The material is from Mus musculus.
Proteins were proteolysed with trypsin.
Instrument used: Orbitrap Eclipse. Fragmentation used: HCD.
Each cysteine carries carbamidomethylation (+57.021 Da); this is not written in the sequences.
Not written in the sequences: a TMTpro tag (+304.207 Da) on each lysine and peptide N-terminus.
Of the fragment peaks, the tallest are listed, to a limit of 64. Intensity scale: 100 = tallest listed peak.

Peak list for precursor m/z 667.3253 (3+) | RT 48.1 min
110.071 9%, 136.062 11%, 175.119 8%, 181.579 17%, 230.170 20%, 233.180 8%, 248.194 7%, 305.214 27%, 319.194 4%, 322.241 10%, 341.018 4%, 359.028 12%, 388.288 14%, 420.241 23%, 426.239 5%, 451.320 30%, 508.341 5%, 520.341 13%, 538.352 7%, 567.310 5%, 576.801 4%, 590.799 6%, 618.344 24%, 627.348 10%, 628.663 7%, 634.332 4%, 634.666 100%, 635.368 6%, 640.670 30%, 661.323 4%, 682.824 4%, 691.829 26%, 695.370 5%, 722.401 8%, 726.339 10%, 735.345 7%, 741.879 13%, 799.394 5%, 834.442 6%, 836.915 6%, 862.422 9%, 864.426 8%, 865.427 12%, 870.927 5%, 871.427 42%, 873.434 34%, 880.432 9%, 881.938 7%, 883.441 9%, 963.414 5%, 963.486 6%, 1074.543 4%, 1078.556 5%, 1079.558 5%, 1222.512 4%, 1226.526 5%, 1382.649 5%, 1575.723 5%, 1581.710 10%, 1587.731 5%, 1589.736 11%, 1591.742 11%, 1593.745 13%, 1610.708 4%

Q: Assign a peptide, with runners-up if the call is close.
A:
1. DFQREAESDS[+79.9663]K, probability 90%
2. DFQREAES[+79.9663]DSK, probability 5%
Same sequence; the site is what is uncertain.

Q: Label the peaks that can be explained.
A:
m/z 305.214: intact tag
m/z 420.241: b1
m/z 426.239: b4 2+
m/z 451.320: y1
m/z 520.341: y2-H3PO4
m/z 567.310: b2
m/z 590.799: b7 2+
m/z 634.666: precursor-H3PO4 3+
m/z 635.368: y3-H3PO4
m/z 661.323: precursor-H2O 3+
m/z 682.824: b9-H2O 2+
m/z 691.829: b9 2+
m/z 695.370: b3
m/z 722.401: y4-H3PO4
m/z 726.339: b10-H3PO4 2+
m/z 741.879: y10-H3PO4 2+
m/z 834.442: b4-NH3
m/z 963.486: b5-NH3
m/z 1382.649: b9

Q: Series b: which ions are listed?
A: b1, b2, b3, b4, b7 and b9.